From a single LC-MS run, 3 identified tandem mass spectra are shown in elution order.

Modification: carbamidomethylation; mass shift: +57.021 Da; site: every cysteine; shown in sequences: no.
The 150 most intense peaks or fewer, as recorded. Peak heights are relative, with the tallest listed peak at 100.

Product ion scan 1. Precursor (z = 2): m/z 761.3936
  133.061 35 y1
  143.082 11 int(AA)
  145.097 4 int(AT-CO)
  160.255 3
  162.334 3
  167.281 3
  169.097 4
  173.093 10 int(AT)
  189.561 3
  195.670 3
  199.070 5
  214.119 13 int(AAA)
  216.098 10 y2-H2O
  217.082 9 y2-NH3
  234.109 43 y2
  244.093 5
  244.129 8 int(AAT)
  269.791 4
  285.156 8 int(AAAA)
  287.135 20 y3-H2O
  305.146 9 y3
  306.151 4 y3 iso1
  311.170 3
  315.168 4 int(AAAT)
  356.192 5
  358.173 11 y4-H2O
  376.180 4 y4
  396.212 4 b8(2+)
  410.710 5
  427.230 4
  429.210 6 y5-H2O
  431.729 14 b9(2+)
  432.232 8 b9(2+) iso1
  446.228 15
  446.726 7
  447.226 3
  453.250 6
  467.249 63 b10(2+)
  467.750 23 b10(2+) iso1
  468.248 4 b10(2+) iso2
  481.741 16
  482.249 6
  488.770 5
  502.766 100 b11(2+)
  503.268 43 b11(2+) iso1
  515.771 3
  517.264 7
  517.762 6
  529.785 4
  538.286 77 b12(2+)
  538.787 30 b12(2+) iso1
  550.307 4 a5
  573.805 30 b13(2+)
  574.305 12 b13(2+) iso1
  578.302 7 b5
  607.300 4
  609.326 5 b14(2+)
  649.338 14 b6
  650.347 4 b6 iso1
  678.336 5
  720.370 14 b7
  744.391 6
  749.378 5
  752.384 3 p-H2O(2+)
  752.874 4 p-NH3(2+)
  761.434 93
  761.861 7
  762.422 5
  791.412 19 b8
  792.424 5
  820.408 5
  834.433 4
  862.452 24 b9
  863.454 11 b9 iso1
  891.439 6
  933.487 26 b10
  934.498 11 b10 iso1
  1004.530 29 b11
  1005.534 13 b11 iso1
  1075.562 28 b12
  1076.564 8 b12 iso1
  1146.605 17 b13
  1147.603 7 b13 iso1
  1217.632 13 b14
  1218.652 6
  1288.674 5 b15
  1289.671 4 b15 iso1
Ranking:
- LAQQHAAAAAAAAAATN - secure
Modifications: none | Order not fixed by the main ion series: L1-H5

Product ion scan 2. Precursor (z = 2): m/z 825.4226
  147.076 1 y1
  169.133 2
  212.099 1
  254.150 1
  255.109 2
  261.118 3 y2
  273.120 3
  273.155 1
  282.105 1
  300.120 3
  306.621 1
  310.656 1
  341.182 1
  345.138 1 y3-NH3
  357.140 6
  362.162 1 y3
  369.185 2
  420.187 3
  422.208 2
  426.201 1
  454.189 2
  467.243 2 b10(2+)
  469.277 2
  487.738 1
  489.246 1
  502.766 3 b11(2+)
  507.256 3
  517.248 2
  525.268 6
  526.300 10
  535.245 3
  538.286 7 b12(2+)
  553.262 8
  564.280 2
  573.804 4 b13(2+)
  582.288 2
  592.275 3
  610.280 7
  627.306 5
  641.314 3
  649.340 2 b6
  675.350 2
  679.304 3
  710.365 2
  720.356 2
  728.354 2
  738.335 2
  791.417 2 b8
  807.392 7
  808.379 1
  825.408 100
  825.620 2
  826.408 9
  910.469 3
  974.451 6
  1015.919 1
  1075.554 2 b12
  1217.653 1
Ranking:
- LAQQHAAAAAAAAAATNQ - secure
Modifications: none | Order not fixed by the main ion series: L1-A6

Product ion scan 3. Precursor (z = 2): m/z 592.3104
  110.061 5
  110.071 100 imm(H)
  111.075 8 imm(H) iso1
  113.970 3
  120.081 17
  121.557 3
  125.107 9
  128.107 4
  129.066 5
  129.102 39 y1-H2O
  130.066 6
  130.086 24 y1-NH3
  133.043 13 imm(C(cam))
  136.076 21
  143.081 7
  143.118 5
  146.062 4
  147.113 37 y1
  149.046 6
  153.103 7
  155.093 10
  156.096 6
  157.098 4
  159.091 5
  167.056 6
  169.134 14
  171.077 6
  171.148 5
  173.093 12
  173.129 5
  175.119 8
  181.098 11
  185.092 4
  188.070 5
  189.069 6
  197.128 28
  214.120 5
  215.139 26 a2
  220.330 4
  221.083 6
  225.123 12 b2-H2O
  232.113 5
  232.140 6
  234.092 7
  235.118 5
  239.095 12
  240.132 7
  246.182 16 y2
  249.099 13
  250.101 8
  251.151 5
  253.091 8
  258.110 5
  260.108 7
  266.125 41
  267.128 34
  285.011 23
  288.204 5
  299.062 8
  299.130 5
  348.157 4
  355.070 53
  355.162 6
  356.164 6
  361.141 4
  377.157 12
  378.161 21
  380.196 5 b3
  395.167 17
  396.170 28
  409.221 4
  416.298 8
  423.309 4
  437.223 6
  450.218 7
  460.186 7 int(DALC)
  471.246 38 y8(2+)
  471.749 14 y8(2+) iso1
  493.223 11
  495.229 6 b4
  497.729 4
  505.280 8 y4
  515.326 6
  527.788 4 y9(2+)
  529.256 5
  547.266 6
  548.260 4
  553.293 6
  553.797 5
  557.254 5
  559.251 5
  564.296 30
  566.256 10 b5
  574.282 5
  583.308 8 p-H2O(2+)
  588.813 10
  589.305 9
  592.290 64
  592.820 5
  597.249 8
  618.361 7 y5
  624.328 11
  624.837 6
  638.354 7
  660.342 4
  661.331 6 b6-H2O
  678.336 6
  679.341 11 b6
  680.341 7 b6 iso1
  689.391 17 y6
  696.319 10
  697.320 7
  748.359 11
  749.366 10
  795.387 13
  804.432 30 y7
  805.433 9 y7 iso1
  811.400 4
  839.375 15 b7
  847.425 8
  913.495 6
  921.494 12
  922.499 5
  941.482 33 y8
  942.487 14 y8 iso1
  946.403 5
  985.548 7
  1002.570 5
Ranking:
- (ac)-SLHDALCVVK - probable
Modifications: acetylation on the N-terminus | Order not fixed by the main ion series: none

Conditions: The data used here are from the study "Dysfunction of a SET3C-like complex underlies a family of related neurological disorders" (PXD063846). The sample was obtained from Mus musculus. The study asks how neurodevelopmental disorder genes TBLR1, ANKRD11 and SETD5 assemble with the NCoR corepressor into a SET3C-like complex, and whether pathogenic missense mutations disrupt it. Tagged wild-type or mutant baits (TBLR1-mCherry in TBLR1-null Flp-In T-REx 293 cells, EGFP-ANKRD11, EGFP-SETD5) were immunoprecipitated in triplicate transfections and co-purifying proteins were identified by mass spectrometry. Sample details: strain: Flp-In T-REx 293; material: cells; genotype: TBLR1 knockout; treatment: bait: wild-type TBLR1-mCherry. Peptides were generated by digestion with trypsin. Peptide fragmentation: HCD.